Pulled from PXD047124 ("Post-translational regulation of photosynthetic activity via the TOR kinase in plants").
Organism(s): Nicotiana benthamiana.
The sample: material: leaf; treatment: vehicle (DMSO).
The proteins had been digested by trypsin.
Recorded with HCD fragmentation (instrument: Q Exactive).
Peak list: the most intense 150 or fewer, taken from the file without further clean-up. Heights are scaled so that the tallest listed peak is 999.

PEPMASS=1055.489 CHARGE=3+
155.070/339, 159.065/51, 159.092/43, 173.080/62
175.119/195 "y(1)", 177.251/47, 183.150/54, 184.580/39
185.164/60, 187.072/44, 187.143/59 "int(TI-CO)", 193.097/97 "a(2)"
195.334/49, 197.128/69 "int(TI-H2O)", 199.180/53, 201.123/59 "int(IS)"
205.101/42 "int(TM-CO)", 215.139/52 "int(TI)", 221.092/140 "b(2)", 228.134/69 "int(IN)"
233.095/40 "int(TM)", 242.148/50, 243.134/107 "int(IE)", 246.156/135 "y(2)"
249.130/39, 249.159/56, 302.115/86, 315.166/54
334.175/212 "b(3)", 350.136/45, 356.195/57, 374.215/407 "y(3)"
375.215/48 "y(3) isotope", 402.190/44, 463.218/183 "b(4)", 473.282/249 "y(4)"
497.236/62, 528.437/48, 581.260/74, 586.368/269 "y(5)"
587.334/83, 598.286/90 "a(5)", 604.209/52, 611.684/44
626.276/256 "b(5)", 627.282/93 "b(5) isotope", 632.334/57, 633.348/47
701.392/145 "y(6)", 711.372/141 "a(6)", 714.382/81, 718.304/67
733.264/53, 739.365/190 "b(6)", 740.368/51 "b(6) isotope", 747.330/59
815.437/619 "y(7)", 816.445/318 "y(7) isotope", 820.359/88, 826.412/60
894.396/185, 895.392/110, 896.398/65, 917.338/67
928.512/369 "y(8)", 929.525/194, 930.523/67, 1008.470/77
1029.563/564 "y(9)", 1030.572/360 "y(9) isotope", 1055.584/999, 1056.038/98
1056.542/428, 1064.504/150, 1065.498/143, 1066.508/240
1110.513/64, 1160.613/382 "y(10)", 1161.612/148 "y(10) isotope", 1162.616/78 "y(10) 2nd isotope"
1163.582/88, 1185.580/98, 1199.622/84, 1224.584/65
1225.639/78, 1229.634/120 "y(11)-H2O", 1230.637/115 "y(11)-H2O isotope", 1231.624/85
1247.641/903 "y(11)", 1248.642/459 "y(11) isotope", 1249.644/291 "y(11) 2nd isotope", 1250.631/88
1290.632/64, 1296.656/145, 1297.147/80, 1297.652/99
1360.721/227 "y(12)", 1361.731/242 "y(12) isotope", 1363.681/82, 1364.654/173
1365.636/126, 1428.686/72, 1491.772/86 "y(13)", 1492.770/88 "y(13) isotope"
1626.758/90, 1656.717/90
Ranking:
* GYIEYIDTEEEETTMISMTINDLVQAR	0.99
PTMs: none | Chemical formula: C135H214N32O51S2 | Monoisotopic mass: 3163.4577 Da | Matched intensity: 57% | Bonds covered: 18 of 26 | Measured neutral mass: 3163.445 Da